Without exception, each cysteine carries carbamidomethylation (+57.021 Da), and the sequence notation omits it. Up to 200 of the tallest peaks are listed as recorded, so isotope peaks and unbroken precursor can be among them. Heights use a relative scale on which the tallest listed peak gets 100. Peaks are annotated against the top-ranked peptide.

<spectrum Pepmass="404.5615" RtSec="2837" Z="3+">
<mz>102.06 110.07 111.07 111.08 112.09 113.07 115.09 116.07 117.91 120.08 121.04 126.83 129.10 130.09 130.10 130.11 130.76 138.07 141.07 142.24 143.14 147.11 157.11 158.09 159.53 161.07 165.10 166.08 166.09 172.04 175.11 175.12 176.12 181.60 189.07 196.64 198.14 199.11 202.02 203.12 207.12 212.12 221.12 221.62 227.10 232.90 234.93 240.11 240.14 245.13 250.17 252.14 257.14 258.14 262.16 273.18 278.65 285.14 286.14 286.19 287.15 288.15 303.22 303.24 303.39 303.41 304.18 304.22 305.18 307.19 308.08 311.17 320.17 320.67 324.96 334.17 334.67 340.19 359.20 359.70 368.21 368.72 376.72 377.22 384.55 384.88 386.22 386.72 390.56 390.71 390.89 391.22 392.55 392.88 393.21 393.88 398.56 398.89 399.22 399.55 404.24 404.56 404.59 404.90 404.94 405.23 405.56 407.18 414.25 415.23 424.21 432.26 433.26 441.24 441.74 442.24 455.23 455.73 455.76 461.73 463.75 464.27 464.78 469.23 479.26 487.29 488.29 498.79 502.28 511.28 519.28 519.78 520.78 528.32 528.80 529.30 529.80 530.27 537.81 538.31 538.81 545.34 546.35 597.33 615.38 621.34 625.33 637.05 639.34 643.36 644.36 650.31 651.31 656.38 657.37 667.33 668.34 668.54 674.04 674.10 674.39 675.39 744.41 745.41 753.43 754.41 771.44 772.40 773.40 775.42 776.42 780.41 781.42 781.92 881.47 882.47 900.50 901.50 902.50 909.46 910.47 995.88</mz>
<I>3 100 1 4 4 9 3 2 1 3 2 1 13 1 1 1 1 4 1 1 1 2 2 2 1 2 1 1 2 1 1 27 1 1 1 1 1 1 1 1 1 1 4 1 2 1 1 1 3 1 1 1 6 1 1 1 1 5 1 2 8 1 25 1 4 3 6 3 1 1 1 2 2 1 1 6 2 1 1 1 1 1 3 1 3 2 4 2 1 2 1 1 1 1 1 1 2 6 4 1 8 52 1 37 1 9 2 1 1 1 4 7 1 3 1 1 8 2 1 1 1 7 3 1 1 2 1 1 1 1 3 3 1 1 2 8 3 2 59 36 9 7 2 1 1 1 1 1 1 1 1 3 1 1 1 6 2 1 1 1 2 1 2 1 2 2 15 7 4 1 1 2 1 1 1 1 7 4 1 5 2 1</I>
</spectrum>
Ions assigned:
- y1 +R, 175.12
- y2 +K, 303.22
- y3 +E, 432.26
- y4 +I, 545.34
- y4^2, 273.18
- y5 +E, 674.39
- y6 +P, 771.44
- y6^2, 386.22
- y7^2 +R, 464.27
- y8^2 +F, 537.81
- b2 +HF, 285.14
- b3 +R, 441.24
- b3^2, 221.12
- b5 +PE, 667.33
- b5^2, 334.17
- b6 +I, 780.41
- b6^2, 390.71
- b7 +E, 909.46
- b7^2, 455.23
- b8^2 +K, 519.28
- y1-H2O, 157.11
- y1-NH3, 158.09
- y2-NH3, 286.19
- y3-H2O, 414.25
- y3-NH3, 415.23
- y4-NH3, 528.32
- y5-H2O, 656.38
- y6-H2O, 753.43
- y6-NH3, 754.41
- y7-NH3^2, 455.76
- y8-H2O^2, 528.80
- y8-NH3^2, 529.30
- b3-NH3, 424.21
- b3-H2O^2, 212.12
- b5-NH3, 650.31
- a2, 257.14
- a5, 639.34
- a7, 881.47
- p-H2O^3, 398.56
- p-NH3^3, 398.89
- p^3, 404.56
- int. PE-CO, 199.11
- int. PE, 227.10
- int. EK-H2O, 240.14
- int. EK, 258.14
- int. FR, 304.18
- int. PEI, 340.19
- int. PEIE, 469.23
- int. FRPE, 530.27
- int. PEIEK, 597.33
- Imm-E, 102.06
- Imm-H, 110.07
- Imm-R-NH3, 112.09
- Imm-F, 120.08
- Imm-H isotope, 111.08
- y1 isotope, 176.12
- b3^2 isotope, 221.62
- b2 isotope, 286.14
- int. FR isotope, 305.18
- b5^2 isotope, 334.67
- y6^2 isotope, 386.72
- b6^2 isotope, 391.22
- p-NH3^3 isotope, 399.22
- p-NH3^3 2nd isotope, 399.55
- p^3 isotope, 404.90
- p^3 2nd isotope, 405.23
- p^3 3rd isotope, 405.56
- y3 isotope, 433.26
- b3 isotope, 442.24
- b7^2 isotope, 455.73
- y7^2 isotope, 464.78
- b8^2 isotope, 519.78
- y8-NH3^2 isotope, 529.80
- y8^2 isotope, 538.31
- y8^2 2nd isotope, 538.81
- y4 isotope, 546.35
- b5-NH3 isotope, 651.31
- b5 isotope, 668.34
- y5 isotope, 675.39
- b6 isotope, 781.42
- a7 isotope, 882.47
- b7 isotope, 910.47
Suggested sequence: HFRPEIEKR (confidence 0.99)
Modified residues: none
Explained intensity: 78%
Cleavages seen: 8 of 8

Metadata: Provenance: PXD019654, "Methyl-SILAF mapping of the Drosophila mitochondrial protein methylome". This one is from Drosophila melanogaster. Protein cleavage by trypsin. Ion dissociation was performed by HCD.